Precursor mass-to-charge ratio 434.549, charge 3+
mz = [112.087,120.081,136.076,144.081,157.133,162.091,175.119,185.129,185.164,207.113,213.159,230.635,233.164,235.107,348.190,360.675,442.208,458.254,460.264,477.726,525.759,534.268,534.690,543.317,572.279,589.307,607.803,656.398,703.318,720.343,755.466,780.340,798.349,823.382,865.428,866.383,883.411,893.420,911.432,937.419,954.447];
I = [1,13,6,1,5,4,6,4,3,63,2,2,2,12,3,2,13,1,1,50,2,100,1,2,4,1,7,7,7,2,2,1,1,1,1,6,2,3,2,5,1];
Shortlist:
#1 SFLAYMERER (99%)
Mods: none | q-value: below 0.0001 | Organism: Akkermansia muciniphila | Order not fixed by the main ion series: R8-E9
Fragment annotation:
112.087 → imm R-NH3
120.081 → imm F
136.076 → imm Y
157.133 → int(LA-CO)
175.119 → y1
185.129 → int(LA)
207.113 → a2
230.635 → y3++
235.107 → b2
348.190 → b3
360.675 → y5++
442.208 → y6++
460.264 → y3
477.726 → y7++
525.759 → y8-NH3++
534.268 → y8++
572.279 → y4-NH3
589.307 → y4
607.803 → y9++
703.318 → y5-NH3
720.343 → y5
866.383 → y6-NH3
883.411 → y6
937.419 → y7-NH3
954.447 → y7

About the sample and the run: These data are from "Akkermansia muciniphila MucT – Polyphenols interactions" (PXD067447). The biological material was derived from Akkermansia muciniphila ATCC BAA-835. The sample: strain: MucT (ATCC BAA-835); material: cells; medium: basal medium; treatment: vehicle control; time: 21 h. The protease used was trypsin. Instrument = Orbitrap Exploris 480; fragmentation = HCD.